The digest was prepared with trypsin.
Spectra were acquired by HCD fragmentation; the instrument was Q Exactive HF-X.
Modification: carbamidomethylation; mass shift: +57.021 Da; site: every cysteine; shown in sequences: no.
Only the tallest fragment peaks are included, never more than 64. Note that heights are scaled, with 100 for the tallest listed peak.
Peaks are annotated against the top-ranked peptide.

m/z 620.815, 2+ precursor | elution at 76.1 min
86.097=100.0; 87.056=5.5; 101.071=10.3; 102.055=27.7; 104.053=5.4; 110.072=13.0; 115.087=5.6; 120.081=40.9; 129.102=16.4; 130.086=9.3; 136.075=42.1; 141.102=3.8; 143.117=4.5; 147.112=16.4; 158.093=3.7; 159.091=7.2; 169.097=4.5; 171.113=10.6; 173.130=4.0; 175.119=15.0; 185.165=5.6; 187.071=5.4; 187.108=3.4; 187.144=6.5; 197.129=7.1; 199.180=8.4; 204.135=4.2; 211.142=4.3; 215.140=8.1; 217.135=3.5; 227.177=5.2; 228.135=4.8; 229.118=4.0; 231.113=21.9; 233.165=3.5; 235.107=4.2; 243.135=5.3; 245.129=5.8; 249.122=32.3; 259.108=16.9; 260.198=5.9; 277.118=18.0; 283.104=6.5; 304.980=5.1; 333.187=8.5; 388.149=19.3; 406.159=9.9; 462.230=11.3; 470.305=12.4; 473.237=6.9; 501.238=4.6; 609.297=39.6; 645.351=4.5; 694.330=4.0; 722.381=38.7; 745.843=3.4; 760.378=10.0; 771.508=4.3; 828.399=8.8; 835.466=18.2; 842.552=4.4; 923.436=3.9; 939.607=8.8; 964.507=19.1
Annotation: [(175.119, "y1 +R"), (333.187, "y3 +AS"), (462.230, "y4 +E"), (609.297, "y5 +F"), (722.381, "y6 +I"), (835.466, "y7 +I"), (964.507, "y8 +E"), (277.118, "b2 +EF"), (406.159, "b3 +E"), (158.093, "y1-NH3"), (259.108, "b2-H2O"), (388.149, "b3-H2O"), (501.238, "b4-H2O"), (102.055, "a1"), (249.122, "a2"), (199.180, "int. II-CO"), (215.140, "int. EI-CO"), (227.177, "int. II"), (243.135, "int. EI"), (86.097, "imm(L/I)"), (120.081, "imm(F)")]
Peptide call: EFEIIFEASR
Confidence in the match: confident
Runners-up: none
Theoretical neutral mass: 1239.6136 Da
Explained intensity: 58%
Bond coverage: 7 of 9
Measured neutral mass: 1239.615 Da